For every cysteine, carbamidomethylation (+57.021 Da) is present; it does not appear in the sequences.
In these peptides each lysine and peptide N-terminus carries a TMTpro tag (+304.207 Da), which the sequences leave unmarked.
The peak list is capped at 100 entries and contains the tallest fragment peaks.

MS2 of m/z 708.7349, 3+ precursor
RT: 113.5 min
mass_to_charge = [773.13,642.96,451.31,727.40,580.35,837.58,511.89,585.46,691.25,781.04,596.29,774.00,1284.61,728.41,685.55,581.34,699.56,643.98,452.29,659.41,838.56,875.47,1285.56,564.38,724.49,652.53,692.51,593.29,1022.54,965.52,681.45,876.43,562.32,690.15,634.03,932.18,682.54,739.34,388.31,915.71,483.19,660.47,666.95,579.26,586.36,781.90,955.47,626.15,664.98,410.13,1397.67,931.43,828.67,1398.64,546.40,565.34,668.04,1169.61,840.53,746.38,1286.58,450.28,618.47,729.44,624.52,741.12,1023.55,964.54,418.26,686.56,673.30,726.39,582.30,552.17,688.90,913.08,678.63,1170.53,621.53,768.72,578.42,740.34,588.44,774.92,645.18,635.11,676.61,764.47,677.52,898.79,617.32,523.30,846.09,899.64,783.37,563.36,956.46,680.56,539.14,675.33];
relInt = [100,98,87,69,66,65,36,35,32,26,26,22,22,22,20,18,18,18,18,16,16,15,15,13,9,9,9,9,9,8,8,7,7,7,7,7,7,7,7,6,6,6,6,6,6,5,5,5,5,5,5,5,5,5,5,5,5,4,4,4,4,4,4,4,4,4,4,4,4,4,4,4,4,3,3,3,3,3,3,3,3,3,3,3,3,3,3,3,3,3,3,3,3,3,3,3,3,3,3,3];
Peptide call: LQLSEFFDIFEK - almost certain, 99%
Modifications: only the fixed ones
Chemical formula: C89[13C]14H156N16[15N]4O27
Bond coverage: 11 of 11
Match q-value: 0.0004
Protein: Triacylglycerol hydrolase DDHD2 (DDHD2, O94830)
Protein's organism: Homo sapiens
Stretches of unproven order: none
Peak assignments:
451.31: y1
580.35: y2
727.40: y3
840.53: y4
955.47: y5
418.26: b1
546.40: b2
659.41: b3
746.38: b4
875.47: b5
1022.54: b6
511.89: b6^2
1169.61: b7
585.46: b7^2
1284.61: b8
642.96: b8^2
1397.67: b9
699.56: b9^2
773.13: b10^2
837.58: b11^2
562.32: y2-18
724.49: y9-18^2
781.04: y10-18^2
452.29: y1 iso1
581.34: y2 iso1
660.47: b3 iso1
876.43: b5 iso1
956.46: y5 iso1
1023.55: b6 iso1
1170.53: b7 iso1
1285.56: b8 iso1
1398.64: b9 iso1

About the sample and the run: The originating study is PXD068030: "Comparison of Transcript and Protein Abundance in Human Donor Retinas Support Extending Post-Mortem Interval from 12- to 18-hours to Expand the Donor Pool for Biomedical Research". Source organism: Homo sapiens. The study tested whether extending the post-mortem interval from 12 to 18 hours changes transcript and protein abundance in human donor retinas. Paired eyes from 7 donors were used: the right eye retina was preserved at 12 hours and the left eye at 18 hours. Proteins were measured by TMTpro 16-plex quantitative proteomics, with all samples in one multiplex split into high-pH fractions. The sample: material: retina (macular punch inferior to fovea); mixed in multiplex: post-mortem interval 12 h and 18 h, 7 donors; fraction: high pH fraction 34% acetonitrile. Enzyme: trypsin. How were the spectra acquired? On Orbitrap Eclipse, using CID. Fragment masses are of low resolution, good to about 0.5 m/z.